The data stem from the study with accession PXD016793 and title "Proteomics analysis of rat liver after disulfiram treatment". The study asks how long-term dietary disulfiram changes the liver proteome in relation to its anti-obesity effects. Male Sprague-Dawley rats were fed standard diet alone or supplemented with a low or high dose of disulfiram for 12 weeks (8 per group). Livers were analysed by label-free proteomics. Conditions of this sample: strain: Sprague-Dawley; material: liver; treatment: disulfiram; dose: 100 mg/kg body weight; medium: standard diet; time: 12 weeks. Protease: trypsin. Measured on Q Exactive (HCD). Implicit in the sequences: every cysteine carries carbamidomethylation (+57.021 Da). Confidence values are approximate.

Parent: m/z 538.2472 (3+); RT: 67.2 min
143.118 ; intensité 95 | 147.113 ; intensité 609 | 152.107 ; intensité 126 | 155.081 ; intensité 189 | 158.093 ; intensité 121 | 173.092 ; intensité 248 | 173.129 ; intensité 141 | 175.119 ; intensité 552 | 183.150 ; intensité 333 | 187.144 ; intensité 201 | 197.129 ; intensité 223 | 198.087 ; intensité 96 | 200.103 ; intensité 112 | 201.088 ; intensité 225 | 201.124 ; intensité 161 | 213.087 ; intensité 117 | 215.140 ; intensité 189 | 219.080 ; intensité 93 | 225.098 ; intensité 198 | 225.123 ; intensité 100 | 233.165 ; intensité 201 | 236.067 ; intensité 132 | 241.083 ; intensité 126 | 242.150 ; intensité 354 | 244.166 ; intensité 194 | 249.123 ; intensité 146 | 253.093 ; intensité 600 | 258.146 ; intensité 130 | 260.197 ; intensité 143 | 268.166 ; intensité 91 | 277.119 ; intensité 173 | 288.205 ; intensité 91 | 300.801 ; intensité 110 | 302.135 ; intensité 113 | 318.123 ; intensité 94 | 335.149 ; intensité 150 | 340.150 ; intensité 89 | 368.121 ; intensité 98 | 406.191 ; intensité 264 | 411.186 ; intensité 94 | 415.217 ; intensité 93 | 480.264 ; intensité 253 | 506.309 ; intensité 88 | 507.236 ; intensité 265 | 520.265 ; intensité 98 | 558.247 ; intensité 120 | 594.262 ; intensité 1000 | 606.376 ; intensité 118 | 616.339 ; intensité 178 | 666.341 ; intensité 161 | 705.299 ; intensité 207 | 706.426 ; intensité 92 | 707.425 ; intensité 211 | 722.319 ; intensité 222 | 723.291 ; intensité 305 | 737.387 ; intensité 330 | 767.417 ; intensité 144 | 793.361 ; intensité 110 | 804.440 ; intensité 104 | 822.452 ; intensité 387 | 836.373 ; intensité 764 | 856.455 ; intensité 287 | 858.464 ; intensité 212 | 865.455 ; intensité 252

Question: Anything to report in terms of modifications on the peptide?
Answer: No.

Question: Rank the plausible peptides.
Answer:
#1 LTAEFEEAQSTACR | high, 99%

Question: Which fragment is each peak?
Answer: 158.093 (y1-NH3), 175.119 (y1), 187.144 (a2), 197.129 (b2-H2O), 215.140 (b2), 268.166 (b3-H2O), 302.135 (int TAE), 318.123 (y2-NH3), 335.149 (y2), 406.191 (y3), 415.217 (b4), 507.236 (y4), 594.262 (y5), 705.299 (y6-NH3), 722.319 (y6), 793.361 (y7)

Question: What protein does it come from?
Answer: Ribosome-binding protein 1 (Rrbp1, F1M853), residues 1354 to 1367.

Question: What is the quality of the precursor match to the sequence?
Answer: Error in ppm: -0.1 (calculated m/z 538.2472).